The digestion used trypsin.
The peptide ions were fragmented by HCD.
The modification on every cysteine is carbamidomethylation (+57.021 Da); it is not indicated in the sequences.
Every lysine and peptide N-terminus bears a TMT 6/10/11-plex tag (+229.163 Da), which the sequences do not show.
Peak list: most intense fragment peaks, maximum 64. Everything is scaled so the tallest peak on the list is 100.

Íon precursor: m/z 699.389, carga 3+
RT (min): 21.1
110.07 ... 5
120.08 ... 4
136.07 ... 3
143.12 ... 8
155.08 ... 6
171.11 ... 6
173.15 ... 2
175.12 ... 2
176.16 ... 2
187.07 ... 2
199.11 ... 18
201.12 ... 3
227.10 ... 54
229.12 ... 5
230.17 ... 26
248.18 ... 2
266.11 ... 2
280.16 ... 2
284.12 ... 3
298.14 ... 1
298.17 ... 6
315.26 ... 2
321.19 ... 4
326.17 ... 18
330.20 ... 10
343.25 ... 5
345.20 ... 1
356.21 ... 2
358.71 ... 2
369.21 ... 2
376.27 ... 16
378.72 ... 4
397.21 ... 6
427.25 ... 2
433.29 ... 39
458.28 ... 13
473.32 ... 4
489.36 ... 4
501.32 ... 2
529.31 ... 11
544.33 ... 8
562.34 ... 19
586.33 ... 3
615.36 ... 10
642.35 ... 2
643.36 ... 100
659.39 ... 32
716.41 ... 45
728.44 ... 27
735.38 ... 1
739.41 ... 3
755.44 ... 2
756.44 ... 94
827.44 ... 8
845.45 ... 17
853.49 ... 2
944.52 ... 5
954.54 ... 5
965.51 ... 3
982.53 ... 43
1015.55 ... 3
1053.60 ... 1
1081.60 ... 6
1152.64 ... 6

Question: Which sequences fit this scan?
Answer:
1. LDANIPEVAVEGPEGK, probability 99%

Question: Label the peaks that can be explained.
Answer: 143.12 = VA-28 internal | 155.08 = GP internal | 171.11 = VA internal | 187.07 = DA internal | 199.11 = PE-28 internal | 201.12 = EV-28 internal | 227.10 = PE internal | 229.12 = EV internal | 230.17 = whole tag | 266.11 = EGP-18 internal | 284.12 = EGP internal | 315.26 = a1 | 321.19 = y4-18(2+) | 326.17 = PEV internal | 330.20 = y4(2+) | 343.25 = b1 | 358.71 = y5(2+) | 376.27 = y1 | 397.21 = PEVA internal | 433.29 = y2 | 458.28 = b2 | 501.32 = a3 | 529.31 = b3 | 544.33 = y3-18 | 562.34 = y3 | 615.36 = a4 | 643.36 = b4 | 659.39 = y4 | 716.41 = y5 | 728.44 = a5 | 739.41 = b5-17 | 756.44 = b5 | 827.44 = y6-18 | 845.45 = y6 | 853.49 = b6 | 944.52 = y7 | 954.54 = a7 | 965.51 = b7-17 | 982.53 = b7 | 1015.55 = y8 | 1053.60 = a8 | 1081.60 = b8 | 1152.64 = b9

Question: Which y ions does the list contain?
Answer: y1, y2, y3, y4, y5, y6, y7 and y8.

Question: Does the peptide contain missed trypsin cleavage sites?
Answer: No site was missed.